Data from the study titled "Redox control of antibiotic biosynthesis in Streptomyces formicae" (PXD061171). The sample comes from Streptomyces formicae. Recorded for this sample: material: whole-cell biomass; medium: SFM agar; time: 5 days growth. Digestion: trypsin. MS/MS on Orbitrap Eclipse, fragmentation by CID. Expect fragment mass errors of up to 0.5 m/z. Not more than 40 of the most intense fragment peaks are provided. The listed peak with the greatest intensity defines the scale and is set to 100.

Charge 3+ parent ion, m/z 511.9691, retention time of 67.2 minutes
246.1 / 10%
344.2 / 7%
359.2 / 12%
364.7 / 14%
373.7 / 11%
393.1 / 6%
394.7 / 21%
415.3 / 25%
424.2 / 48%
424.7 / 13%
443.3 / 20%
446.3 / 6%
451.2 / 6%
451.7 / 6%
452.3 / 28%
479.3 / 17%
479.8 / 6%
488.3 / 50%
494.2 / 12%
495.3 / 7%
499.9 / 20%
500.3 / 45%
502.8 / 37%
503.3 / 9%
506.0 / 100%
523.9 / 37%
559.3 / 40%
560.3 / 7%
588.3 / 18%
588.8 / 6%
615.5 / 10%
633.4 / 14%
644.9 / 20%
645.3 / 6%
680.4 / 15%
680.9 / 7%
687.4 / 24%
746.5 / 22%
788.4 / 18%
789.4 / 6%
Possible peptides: {"(+304.21)-LAGSLTQAEIAR": "99%"}
PTMs: a TMTpro tag on the N-terminus | Mass error: +0.5 ppm | Bonds covered: 8 of 11 | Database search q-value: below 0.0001 | Taxon: Streptomyces formicae | Order not fixed by the main ion series: L1-S4
What each peak is:
| m/z | ion |
|---|---|
| 246.1 | y2 |
| 344.2 | y6^2 |
| 359.2 | y3 |
| 373.7 | b5^2 |
| 394.7 | y7^2 |
| 415.3 | b6-18^2 |
| 424.2 | b6^2 |
| 451.2 | y8^2 |
| 479.3 | b7-18^2 |
| 488.3 | y4 |
| 506.0 | parent-18^3 |
| 523.9 | b8^2 |
| 559.3 | y5 |
| 560.3 | y5+i |
| 588.3 | b9^2 |
| 633.4 | b4 |
| 644.9 | b10^2 |
| 680.4 | b11^2 |
| 687.4 | y6 |
| 746.5 | b5 |
| 788.4 | y7 |
| 789.4 | y7+i |